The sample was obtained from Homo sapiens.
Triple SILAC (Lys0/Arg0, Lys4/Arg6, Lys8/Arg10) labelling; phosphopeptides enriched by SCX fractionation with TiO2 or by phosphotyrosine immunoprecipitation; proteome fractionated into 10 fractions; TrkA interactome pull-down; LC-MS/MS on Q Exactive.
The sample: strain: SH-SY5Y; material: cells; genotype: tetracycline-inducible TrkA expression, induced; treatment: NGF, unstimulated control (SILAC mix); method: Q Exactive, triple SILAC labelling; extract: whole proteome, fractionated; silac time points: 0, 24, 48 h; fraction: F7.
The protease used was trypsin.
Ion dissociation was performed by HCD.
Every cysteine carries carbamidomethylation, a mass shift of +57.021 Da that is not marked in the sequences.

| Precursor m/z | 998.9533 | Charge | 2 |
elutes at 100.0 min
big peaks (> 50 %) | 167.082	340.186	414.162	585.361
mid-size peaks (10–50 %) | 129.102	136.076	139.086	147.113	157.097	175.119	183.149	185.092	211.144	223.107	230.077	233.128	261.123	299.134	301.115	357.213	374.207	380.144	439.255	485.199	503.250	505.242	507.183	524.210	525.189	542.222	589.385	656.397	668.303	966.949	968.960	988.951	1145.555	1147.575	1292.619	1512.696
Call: [+42.0106]-AANDAGYFNDEMAPIEVK, 0.99
Modifications: acetylation on the N-terminus
Theoretical neutral mass: 1995.8884 Da
Mass error: +1.8 ppm
Protein's organism: Homo sapiens
Order not shown by the fragments: A1-A2, N9-M12, P14-V17
Fragment ions:
  147.11 y1
  585.36 y5
  656.40 y6
  1145.56 y10
  1292.62 y11
  1512.70 y13
  185.09 b2
  299.13 b3
  414.16 b4
  485.20 b5
  542.22 b6
  129.10 y1-H2O
  357.21 y3-H2O
  167.08 b2-H2O
  524.21 b6-H2O
  525.19 b6-NH3
  157.10 a2
  183.15 int. PI-CO
  211.14 int. PI
  230.08 int. ND
  301.12 int. AND
  340.19 int. PIE
  439.26 int. PIEV
  136.08 Imm-Y